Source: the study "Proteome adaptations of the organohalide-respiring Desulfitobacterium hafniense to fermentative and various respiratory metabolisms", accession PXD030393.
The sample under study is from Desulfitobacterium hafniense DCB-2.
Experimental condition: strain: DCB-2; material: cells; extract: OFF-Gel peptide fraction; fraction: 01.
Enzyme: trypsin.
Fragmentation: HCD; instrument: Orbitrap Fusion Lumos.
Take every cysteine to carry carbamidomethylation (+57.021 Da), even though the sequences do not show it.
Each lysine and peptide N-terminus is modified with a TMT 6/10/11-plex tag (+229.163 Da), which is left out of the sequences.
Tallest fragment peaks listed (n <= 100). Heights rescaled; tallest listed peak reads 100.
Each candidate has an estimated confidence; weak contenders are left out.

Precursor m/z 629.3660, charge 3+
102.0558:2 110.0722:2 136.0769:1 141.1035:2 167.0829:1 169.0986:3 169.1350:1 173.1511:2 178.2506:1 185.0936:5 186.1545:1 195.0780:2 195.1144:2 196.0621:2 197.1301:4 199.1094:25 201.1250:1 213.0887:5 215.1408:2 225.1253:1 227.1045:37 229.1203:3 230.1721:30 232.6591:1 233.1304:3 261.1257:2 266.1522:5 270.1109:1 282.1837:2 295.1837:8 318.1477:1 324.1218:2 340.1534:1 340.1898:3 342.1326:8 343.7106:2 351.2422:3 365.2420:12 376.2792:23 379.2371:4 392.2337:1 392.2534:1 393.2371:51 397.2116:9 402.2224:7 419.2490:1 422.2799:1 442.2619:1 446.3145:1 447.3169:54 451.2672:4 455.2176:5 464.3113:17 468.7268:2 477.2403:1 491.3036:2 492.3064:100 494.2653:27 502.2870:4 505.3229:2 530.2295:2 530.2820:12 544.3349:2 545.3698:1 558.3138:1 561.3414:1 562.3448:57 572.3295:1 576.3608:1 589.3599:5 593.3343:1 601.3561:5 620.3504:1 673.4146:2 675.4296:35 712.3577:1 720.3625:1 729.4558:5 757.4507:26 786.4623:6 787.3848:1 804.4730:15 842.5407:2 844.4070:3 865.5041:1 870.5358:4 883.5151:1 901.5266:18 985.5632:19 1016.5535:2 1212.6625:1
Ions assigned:
| m/z | ion |
|---|---|
| 376.2792 | y1+ |
| 447.3169 | y2+ |
| 562.3448 | y3+ |
| 675.4296 | y4+ |
| 804.4730 | y5+ |
| 901.5266 | y6+ |
| 451.2672 | y6++ |
| 1016.5535 | y7+ |
| 393.2371 | b1+ |
| 492.3064 | b2+ |
| 589.3599 | b3+ |
| 757.4507 | b5+ |
| 870.5358 | b6+ |
| 985.5632 | b7+ |
| 544.3349 | y3-H2O+ |
| 786.4623 | y5-H2O+ |
| 883.5151 | y6-H2O+ |
| 442.2619 | y6-H2O++ |
| 365.2420 | a1+ |
| 464.3113 | a2+ |
| 729.4558 | a5+ |
| 842.5407 | a6+ |
| 141.1035 | internal PA-CO |
| 169.0986 | internal PA |
| 169.1350 | internal VP-CO |
| 185.0936 | internal DP-CO |
| 195.1144 | internal PP |
| 197.1301 | internal VP |
| 199.1094 | internal PE-CO |
| 201.1250 | internal LD-CO |
| 213.0887 | internal DP |
| 227.1045 | internal PE |
| 229.1203 | internal LD |
| 266.1522 | internal PPA |
| 282.1837 | internal PAL |
| 324.1218 | internal DPE-H2O |
| 340.1898 | internal PEI |
| 342.1326 | internal DPE |
| 379.2371 | internal PPAL |
| 397.2116 | internal PALD |
| 455.2176 | internal LDPE |
| 494.2653 | internal PPALD |
| 102.0558 | E immonium |
| 136.0769 | Y immonium |
| 230.1721 | intact tag |
Possible identities:
#1 YVPPALDPEIDAK | almost certain, 99%
Chemical formula: C82[13C]8H142N16[15N]2O25; Theoretical neutral mass: 1885.0603 Da; Precursor error: +8.4 ppm; Cleavages seen: 11 of 12; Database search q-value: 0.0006; Source protein: Glycine betaine methyltransferase (mtgB, Q24SP7); Residues: 452-464